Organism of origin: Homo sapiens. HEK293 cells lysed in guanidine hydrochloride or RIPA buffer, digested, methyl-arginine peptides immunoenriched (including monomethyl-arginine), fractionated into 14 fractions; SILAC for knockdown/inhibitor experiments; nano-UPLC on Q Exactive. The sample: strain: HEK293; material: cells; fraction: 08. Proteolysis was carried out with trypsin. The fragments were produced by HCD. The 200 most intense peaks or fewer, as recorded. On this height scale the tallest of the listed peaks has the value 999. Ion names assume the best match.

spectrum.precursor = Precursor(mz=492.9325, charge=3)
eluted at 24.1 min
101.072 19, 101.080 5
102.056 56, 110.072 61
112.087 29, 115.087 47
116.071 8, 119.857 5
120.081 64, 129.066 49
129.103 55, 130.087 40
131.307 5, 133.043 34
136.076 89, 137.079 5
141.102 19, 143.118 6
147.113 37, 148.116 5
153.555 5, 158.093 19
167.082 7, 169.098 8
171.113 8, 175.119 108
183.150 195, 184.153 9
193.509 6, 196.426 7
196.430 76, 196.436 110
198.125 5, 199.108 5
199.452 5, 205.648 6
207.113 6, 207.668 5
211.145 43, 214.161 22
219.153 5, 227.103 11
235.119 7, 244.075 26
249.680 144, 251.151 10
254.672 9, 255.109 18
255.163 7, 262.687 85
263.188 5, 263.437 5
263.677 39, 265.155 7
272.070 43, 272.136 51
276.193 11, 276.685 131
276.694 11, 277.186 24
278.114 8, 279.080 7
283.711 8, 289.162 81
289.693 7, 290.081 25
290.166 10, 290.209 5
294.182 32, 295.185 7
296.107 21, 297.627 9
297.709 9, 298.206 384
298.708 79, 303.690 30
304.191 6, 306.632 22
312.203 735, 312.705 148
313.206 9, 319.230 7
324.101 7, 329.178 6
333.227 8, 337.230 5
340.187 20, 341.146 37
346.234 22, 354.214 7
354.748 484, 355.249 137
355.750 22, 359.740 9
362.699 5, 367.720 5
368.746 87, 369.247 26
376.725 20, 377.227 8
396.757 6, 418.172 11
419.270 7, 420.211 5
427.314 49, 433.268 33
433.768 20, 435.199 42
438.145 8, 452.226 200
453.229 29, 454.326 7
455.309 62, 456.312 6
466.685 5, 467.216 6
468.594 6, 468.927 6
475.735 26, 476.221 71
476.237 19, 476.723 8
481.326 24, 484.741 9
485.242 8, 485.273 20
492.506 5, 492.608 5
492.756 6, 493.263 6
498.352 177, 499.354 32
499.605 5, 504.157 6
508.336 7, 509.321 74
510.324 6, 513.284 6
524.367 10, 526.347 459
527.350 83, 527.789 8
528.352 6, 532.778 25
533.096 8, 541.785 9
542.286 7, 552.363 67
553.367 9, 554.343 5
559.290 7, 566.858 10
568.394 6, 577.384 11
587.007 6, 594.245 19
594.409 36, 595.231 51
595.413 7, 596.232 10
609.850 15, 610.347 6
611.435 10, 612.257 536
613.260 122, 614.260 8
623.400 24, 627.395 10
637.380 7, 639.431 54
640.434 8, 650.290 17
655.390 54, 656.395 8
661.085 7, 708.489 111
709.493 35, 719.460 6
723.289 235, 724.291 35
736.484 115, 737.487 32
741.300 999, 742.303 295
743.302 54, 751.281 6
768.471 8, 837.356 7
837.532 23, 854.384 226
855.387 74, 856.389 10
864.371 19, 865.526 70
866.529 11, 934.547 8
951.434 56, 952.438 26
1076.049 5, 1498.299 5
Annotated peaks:
102.06,imm. E
112.09,imm. R-NH3
133.04,imm. C(cam)
136.08,imm. Y
137.08,imm. Y M+1
141.10,internal AP-CO
143.12,internal GL-CO
158.09,y1-NH3
169.10,internal AP
171.11,internal GL
175.12,y1
183.15,internal PI-CO
184.15,internal PI-CO M+1
211.15,internal PI
219.15,b4-H2O^2+
254.67,b5-H2O^2+
255.16,b5-NH3^2+
263.68,b5^2+
272.07,internal EC(cam)-H2O
272.14,y2-NH3
278.11,internal YN
289.16,y2
290.08,internal EC(cam)
290.17,y2 M+1
296.11,internal C(cam)Y-CO
303.69,b6-NH3^2+
304.19,b6-NH3^2+ M+1
306.63,y4^2+
312.20,b6^2+
312.71,b6^2+ M+1
313.21,b6^2+ M+2
324.10,internal C(cam)Y
340.19,internal PIE
359.74,b7-H2O^2+
368.75,b7^2+
369.25,b7^2+ M+1
427.31,a4
433.27,b8^2+
433.77,b8^2+ M+1
435.20,y3-NH3
438.15,internal C(cam)YN
452.23,y3
453.23,y3 M+1
455.31,b4
456.31,b4 M+1
467.22,y7-H2O^2+
476.22,y7^2+
476.72,y7^2+ M+1
498.35,a5
499.35,a5 M+1
508.34,b5-H2O
509.32,b5-NH3
510.32,b5-NH3 M+1
513.28,b9^2+
526.35,b5
527.35,b5 M+1
528.35,b5 M+2
594.25,y4-H2O
595.23,y4-NH3
596.23,y4-NH3 M+1
612.26,y4
613.26,y4 M+1
614.26,y4 M+2
623.40,b6
708.49,a7
709.49,a7 M+1
719.46,b7-NH3
723.29,y5-H2O
724.29,y5-H2O M+1
736.48,b7
737.49,b7 M+1
741.30,y5
742.30,y5 M+1
743.30,y5 M+2
837.36,y6-NH3
837.53,a8
854.38,y6
855.39,y6 M+1
856.39,y6 M+2
865.53,b8
866.53,b8 M+1
951.43,y7
952.44,y7 M+1
Top candidate: KRGLAPIEC(cam)YNR
Chance of being right: 0.99
Competing matches: none found
Modified residues: carbamidomethylation on C9
Formula: C63H105N21O18S
Calculated monoisotopic mass: 1475.7667 Da
Mass error: +6.1 ppm
Explained intensity: 68%
Organism: Homo sapiens
Measured neutral mass: 1475.776 Da
Order not shown by the fragments: K1-L4